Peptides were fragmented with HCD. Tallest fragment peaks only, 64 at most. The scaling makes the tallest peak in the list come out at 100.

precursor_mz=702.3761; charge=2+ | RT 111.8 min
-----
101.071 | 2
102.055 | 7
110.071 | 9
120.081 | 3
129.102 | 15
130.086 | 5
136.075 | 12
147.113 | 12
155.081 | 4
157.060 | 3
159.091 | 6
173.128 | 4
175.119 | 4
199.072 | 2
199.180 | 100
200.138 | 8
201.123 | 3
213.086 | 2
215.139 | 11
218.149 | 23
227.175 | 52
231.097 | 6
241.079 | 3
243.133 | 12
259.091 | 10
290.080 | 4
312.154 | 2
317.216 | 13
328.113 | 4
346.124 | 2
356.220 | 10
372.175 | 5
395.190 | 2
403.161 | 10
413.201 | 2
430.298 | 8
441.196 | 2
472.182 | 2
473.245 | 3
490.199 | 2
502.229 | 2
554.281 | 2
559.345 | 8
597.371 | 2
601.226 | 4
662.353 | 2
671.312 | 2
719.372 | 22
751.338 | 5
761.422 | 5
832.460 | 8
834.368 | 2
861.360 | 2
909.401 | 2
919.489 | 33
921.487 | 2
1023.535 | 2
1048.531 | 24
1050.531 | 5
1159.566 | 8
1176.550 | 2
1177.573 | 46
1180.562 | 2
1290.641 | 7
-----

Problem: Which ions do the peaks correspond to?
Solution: 147.113 (y1); 218.149 (y2); 317.216 (y3); 430.298 (y4); 559.345 (y5); 719.372 (y6); 832.460 (y7); 919.489 (y8); 1048.531 (y9); 1177.573 (y10); 1290.641 (y11); 227.175 (b2); 356.220 (b3); 129.102 (y1-H2O); 130.086 (y1-NH3); 200.138 (y2-H2O); 201.123 (y2-NH3); 1159.566 (y10-H2O); 554.281 (b5-H2O); 199.180 (a2); 215.139 (internal LE-CO); 231.097 (internal EE-CO); 241.079 (internal EE-H2O); 243.133 (internal LE); 259.091 (internal EE); 290.080 (internal C(cam)E); 328.113 (internal EES-H2O); 346.124 (internal EES); 372.175 (internal LEE); 403.161 (internal LC(cam)E); 490.199 (internal ESLC(cam)); 502.229 (internal C(cam)ELV); 102.055 (imm E)

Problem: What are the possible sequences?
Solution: ILEESLC(cam)ELVAK
Certainty: 99%

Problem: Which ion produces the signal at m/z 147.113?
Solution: m/z 147.113 is assigned as y1, that is, the last residue (K), charge 1+.

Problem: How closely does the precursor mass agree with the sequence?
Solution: Theoretical m/z 702.3762; mass error -0.1 ppm.

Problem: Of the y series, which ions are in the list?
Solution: y1, y2, y3, y4, y5, y6, y7, y8, y9, y10 and y11.

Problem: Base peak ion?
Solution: The peak at m/z 199.180 is a2: the first 2 residues (IL), charge 1+, minus CO.